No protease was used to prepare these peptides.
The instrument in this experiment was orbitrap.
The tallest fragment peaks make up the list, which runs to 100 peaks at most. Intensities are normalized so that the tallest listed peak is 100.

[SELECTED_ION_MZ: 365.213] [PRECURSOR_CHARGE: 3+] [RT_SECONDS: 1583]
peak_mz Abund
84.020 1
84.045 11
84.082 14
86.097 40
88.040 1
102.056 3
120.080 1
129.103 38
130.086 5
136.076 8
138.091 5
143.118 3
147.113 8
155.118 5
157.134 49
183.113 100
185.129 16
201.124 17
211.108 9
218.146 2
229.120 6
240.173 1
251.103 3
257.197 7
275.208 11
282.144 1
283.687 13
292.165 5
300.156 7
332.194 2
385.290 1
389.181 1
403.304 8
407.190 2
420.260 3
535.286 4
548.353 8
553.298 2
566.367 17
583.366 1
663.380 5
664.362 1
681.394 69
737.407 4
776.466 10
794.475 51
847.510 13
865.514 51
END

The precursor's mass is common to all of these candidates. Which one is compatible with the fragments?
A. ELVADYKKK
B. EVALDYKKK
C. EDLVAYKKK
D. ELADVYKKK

Option B. Number of matched b and y ions: 6 for A, 10 for B, 5 for C and 5 for D.

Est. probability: 0.99
Annotation:
ion	m/z
y5+	681.394
y7+	865.514
y6+	794.475
int AL-CO	157.134
imm. L/I	86.097
y1-H2O+	129.103
a2+	201.124
y4+	566.367
int AL	185.129
imm. K-NH3	84.082
y4++	283.687
y7-H2O+	847.510
imm. E-H2O	84.045
y2+	275.208
y6-H2O+	776.466
b2-H2O+	211.108
y1+	147.113
y4-H2O+	548.353
y3+	403.304
imm. Y	136.076
y2-H2O+	257.197
b3+	300.156
b2+	229.120
int YK	292.165
y5-H2O+	663.380
y1-NH3+	130.086
int DYKK	535.286
a1+	102.056
int YKK	420.260
int DYK	407.190
y5-H2O++	332.194
y5-NH3+	664.362
b3-H2O+	282.144
y3-H2O+	385.290
imm. D	88.040